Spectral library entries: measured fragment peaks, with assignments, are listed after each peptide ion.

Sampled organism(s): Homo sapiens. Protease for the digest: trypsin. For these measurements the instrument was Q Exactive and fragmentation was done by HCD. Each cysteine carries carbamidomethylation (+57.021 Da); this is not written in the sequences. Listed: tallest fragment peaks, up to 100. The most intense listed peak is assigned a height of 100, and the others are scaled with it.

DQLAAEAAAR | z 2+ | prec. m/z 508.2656
72.082 6
74.061 1
84.046 11 immonium E-H2O
84.082 6
85.012 1
86.098 34 immonium L/I
86.102 2
88.040 26 a1
90.299 1
92.018 2
92.037 2
98.025 5
101.072 2 immonium Q
102.056 4 immonium E
110.072 3
112.088 2 immonium R-NH3
114.068 1
115.051 2
115.088 3 int. AA-CO
120.082 5
127.088 1
129.067 8
129.103 6
130.087 3
133.062 72
133.072 2
136.076 2
143.083 5 int. AA
147.115 1
157.135 3 int. LA-CO
158.094 7 y1-NH3
160.044 2
171.078 3
173.130 2
175.120 23 y1
178.054 19
181.062 2
184.073 6
185.129 1 int. LA
186.125 2
187.109 1
197.130 3
199.072 2
201.089 3 int. AE
209.057 8
210.025 4
210.043 2
212.043 6
216.099 9 a2
226.084 13 b2-H2O
227.068 25 b2-NH3
229.130 6 y2-NH3
244.094 100 b2
246.158 2 y2
262.058 2
272.126 10 int. AAE
300.168 2 y3-NH3
312.157 6
317.195 3 y3
340.151 2 b3-NH3
343.164 7 int. AAEA
357.177 14 b3
388.232 20 y4
486.266 2
517.275 15 y5
588.314 42 y6
634.086 2
659.351 57 y7
772.435 42 y8
Confidence in the match: 99%

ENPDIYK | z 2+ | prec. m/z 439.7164
69.071 9
70.030 8
70.066 46 immonium P
71.050 1
72.082 18
74.061 13
79.613 1
84.045 65 immonium E-H2O
84.082 78 immonium K-NH3
85.029 3
86.097 56 immonium L/I
87.045 2
87.056 16 immonium N
88.040 3 immonium D
92.017 2
92.036 2
101.108 3 immonium K
102.056 30 a1
110.072 26
111.092 2
112.076 6
112.736 2
112.743 2
112.752 2
120.081 35
123.989 5
125.985 2
129.066 10
129.103 100 y1-H2O
130.050 2
130.087 29 y1-NH3
136.039 2
136.076 30 immonium Y
139.051 7
147.113 33 y1
153.066 2
155.082 2
157.061 3
166.051 2
171.077 6
175.120 3
181.061 21
182.081 2
184.109 2
185.092 6
189.087 2
192.016 2
192.999 3
194.011 2
198.087 6
198.125 2
199.072 16
201.124 3
209.056 12
209.093 4
210.026 33
210.044 2
212.021 26
213.087 29
226.021 11
226.083 17 b2-H2O
226.119 9
228.018 9
234.146 7
235.083 2
237.124 2
242.187 2
244.094 2 b2
244.129 6
249.160 2
252.108 3
261.156 13
298.176 2
310.177 16 y2
318.174 14 y5^2
326.171 17 int. PDI
358.168 3
374.239 2
406.220 2
423.260 3 y3
450.961 3
461.238 2
538.288 6 y4
635.340 16 y5
Confidence in the match: 98%